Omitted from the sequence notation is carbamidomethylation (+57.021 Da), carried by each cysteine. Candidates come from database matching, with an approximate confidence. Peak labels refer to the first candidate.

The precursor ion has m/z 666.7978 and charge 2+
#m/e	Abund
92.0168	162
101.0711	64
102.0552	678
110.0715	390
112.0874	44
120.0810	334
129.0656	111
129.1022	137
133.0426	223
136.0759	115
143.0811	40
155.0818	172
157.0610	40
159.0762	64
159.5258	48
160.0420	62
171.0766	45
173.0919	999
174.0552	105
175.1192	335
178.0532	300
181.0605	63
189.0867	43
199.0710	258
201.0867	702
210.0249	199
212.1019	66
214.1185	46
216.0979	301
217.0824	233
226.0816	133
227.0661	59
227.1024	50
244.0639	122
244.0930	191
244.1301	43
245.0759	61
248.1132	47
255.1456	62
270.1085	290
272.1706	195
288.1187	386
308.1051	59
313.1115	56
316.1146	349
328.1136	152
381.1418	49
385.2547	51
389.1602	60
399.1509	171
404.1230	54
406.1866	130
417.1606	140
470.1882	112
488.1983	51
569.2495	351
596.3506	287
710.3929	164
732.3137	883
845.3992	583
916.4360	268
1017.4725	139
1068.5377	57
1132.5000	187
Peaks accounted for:
ion	m/z
y1 +R	175.1192
y3 +CA	406.1866
y4 +Y	569.2495
y5 +Y	732.3137
y6 +I	845.3992
y7 +A	916.4360
y8 +T	1017.4725
y9 +D	1132.5000
b2 +AE	201.0867
b3 +D	316.1146
b4 +T	417.1606
b5 +A	488.1983
y3-NH3	389.1602
b4-H2O	399.1509
b5-H2O	470.1882
a2	173.0919
a3	288.1187
DT-CO internal	189.0867
DT-H2O internal	199.0710
DT internal	217.0824
ED-H2O internal	227.0661
ED internal	245.0759
Imm-E	102.0552
Imm-R-NH3	112.0874
Imm-C(cam)	133.0426
Imm-Y	136.0759
Proposed sequence: AEDTAIYYCAR - confident
PTMs: only the fixed ones; Chemical formula: C57H85N15O20S; Monoisotopic mass: 1331.5816 Da; Precursor mass error: -0.4 ppm; Explained intensity: 61%; Bond coverage: 8 of 10; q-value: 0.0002

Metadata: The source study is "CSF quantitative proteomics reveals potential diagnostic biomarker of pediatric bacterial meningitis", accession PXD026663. The specimen is from Homo sapiens. The sample: material: cerebrospinal fluid. Peptides were generated by digestion with trypsin. The mass spectrometer was Q Exactive. Processing: isotope clusters collapsed and converted to charge 1; other peaks left as measured.